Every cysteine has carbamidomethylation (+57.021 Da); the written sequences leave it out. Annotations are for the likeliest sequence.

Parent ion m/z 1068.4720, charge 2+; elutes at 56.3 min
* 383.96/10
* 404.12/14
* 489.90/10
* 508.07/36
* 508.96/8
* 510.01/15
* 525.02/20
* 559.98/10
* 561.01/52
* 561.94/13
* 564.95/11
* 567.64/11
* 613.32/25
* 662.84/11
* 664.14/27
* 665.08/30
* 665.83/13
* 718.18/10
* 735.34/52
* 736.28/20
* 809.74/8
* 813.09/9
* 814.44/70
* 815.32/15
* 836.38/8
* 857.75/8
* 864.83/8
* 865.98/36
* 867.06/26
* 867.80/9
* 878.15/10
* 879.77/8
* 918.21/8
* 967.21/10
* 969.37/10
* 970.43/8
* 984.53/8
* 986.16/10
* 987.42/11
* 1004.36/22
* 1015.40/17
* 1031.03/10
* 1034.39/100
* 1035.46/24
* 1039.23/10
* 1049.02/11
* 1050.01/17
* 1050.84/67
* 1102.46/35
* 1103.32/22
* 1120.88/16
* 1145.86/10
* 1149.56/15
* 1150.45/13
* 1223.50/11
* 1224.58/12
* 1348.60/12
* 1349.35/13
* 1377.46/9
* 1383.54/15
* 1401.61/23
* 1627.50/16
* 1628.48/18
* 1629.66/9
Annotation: 735.34 = y6, 736.28 = y6 M+1, 836.38 = y7, 969.37 = b10-H2O, 987.42 = b10, 1034.39 = y9, 1035.46 = y9 M+1, 1102.46 = b11, 1103.32 = b11 M+1, 1149.56 = y10, 1150.45 = y10 M+1, 1383.54 = b14-H2O, 1401.61 = b14
Best match: NGDGTSLNDLDPTTPDNFDK
Confidence in the match: 90%
PTMs: none
Error: +0.2 ppm
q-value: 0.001
Observed mass: 2134.929 Da

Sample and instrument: The enzyme used for digestion was trypsin. The fragments were produced by CID. Expect fragment mass errors of up to 0.5 m/z.